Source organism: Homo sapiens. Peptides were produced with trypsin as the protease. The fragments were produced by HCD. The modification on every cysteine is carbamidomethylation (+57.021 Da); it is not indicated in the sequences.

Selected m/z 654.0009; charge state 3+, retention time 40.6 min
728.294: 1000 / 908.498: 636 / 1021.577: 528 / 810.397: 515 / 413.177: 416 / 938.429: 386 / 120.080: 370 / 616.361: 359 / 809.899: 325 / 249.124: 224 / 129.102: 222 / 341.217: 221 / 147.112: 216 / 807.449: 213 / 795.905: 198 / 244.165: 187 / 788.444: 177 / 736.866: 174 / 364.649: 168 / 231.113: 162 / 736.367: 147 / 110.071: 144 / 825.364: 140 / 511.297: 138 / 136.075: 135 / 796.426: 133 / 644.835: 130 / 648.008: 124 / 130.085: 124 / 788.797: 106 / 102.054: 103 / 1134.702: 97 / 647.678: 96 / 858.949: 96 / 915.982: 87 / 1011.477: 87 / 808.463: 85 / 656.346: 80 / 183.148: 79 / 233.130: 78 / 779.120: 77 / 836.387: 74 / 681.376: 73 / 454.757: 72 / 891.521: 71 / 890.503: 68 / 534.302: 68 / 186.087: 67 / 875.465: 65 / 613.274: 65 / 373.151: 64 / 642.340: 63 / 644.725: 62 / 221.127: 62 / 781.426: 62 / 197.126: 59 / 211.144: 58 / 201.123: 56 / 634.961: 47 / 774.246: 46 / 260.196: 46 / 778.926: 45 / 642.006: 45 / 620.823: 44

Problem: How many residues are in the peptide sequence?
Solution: Residue count: 16.

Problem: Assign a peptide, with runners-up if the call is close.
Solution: (carb)-RQNGDDPLLTYRFPPK
Confidence: very strong, 99%
Lower-ranked matches: n/a

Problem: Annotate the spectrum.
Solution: [(120.080, "imm(F)"), (129.102, "y1-H2O+"), (130.085, "y1-NH3+"), (136.075, "imm(Y)"), (147.112, "y1+"), (244.165, "y2+"), (341.217, "y3+"), (454.757, "y7++"), (511.297, "y8++"), (534.302, "int LTYR"), (616.361, "y10++"), (736.866, "b12++"), (807.449, "y6+"), (810.397, "b13++"), (908.498, "y7+"), (1021.577, "y8+")]